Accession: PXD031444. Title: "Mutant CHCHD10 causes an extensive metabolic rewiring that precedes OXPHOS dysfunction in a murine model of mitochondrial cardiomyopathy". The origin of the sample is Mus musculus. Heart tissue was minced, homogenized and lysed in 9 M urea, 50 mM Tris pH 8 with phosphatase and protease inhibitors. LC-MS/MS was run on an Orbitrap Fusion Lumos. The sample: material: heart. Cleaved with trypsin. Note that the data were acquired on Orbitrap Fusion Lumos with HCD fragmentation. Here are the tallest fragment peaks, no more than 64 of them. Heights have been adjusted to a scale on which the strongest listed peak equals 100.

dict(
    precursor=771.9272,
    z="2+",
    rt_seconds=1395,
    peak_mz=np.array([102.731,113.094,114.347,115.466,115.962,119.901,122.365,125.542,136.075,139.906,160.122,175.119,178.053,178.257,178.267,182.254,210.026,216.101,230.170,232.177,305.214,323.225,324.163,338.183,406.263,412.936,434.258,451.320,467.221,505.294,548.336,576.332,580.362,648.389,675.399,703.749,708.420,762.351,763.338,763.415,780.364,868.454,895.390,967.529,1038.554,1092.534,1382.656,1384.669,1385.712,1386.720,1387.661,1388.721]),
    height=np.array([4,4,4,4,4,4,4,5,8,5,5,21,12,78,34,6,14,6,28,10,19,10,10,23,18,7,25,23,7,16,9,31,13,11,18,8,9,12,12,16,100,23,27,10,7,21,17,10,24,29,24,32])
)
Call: [TMTpro]-EAAVC[Carbamidomethyl]QEK[TMTpro]
Assignment confidence: 99%
Calculated mass: 1541.8369 Da | Mass error: +1.9 ppm | Explained intensity: 29% | Backbone bonds with an ion: 7 of 7 | Species: Mus musculus | Residues the ladder does not order: none
Fragment assignments:
intact tag	305.214
a1	406.263
b1	434.258
y1	451.320
b2	505.294
a3	548.336
b3	576.332
y2	580.362
b4	675.399
y3	708.420
prec-NH3^2+	763.415
y4	868.454
y5	967.529
y6	1038.554
b7	1092.534
Looks chimeric with: [TMTpro]-TLEDQANEYR [z=2] - y1 175.119, y2 338.183, y3 467.221, b3 648.389, y6 780.364, y7 895.390